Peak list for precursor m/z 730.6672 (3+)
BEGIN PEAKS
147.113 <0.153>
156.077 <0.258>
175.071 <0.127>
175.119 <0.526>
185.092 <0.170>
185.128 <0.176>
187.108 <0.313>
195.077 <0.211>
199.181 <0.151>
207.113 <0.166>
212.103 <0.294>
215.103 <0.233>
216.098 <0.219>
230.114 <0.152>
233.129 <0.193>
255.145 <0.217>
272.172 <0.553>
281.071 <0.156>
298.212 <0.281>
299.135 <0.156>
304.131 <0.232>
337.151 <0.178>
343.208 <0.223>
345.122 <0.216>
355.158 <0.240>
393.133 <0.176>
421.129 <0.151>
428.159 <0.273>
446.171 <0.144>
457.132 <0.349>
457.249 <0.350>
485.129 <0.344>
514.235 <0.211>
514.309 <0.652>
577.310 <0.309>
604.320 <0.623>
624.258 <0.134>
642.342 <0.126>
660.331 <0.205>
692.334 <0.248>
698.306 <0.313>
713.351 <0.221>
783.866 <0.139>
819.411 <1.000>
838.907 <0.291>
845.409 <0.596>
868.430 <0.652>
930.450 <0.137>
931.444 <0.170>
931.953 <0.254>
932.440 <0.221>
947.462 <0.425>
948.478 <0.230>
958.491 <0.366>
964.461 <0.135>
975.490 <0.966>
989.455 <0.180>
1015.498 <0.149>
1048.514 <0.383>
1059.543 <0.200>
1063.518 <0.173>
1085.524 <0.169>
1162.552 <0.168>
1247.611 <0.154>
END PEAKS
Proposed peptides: {"SSFSNTPNSGYTQSQFNAPR": "99%"}
Chemical formula: C93H136N28O34
Calculated mass: 2188.9774 Da
Explained intensity: 29%
Bonds covered: 10 of 19
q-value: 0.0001
Observed mass: 2188.980 Da
Fragment matches:
  175.07 b(2)
  175.12 y(1)
  255.15 y(2)-NH3
  272.17 y(2)
  299.14 int(PNS)
  304.13 b(3)-H2O
  343.21 y(3)
  457.25 y(4)
  604.32 y(5)
  624.26 b(6)
  783.87 y(14)^2+
  819.41 y(7)
  930.45 y(8)-NH3
  947.46 y(8)
  1048.51 y(9)

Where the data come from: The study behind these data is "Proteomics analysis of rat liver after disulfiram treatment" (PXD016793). Sample source (organism): Rattus norvegicus. The sample: strain: Sprague-Dawley; material: liver; treatment: disulfiram; dose: 100 mg/kg body weight; medium: standard diet; time: 12 weeks. Digest: trypsin. Mass spectrometer Q Exactive, fragmentation HCD.